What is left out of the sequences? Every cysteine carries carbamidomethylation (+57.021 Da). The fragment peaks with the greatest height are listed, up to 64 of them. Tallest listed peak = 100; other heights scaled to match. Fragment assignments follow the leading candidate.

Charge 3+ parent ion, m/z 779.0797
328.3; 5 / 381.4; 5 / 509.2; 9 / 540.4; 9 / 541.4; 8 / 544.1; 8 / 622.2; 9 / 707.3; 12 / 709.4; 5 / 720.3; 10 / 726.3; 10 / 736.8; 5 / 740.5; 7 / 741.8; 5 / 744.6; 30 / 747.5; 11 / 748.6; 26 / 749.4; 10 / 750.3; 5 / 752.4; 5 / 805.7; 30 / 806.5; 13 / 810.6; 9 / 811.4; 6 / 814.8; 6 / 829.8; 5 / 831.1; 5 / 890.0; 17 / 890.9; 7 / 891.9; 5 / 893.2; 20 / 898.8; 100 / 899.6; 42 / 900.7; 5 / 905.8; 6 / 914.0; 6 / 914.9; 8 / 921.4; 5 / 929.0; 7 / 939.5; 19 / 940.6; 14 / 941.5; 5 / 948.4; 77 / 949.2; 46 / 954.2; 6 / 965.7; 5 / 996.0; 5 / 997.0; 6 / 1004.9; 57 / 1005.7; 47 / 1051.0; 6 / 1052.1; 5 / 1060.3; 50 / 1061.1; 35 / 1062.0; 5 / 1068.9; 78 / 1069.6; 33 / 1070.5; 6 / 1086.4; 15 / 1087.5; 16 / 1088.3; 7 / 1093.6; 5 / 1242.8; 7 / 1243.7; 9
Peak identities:
ion	m/z
y4	509.2
y6 +WD	810.6
y8 +FE	1086.4
y10^2 +GV	622.2
y12^2 +PV	720.3
y13^2 +G	748.6
y14^2 +N	805.7
y15^2 +W	898.8
y16^2 +V	948.4
y17^2 +I	1004.9
y18^2 +Q	1068.9
b5	540.4
b6 +W	726.3
b10	1093.6
b16^2	914.0
y7-H2O	921.4
b6-NH3	709.4
y7 or y16-NH3^2	939.5
y6 13C	811.4
Ranking:
  AKQIVWNGPVGVFEWDKFSK	99%
PTMs: none
Formula: C112H163N27O28
Calculated mass: 2334.2161 Da
Precursor error: +0.5 ppm
Backbone bonds with an ion: 11 of 19
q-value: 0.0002
Residues the ladder does not order: A1-K2, P9-V10, G11-V12, F13-E14, W15-D16, K17-K20

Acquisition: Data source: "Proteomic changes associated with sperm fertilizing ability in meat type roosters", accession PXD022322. The sample originates from Gallus gallus. The sample: material: spermatozoa. The proteins were cleaved with trypsin. MS instrument: LTQ Orbitrap Velos. MS2 resolution: low (0.5 m/z tolerance).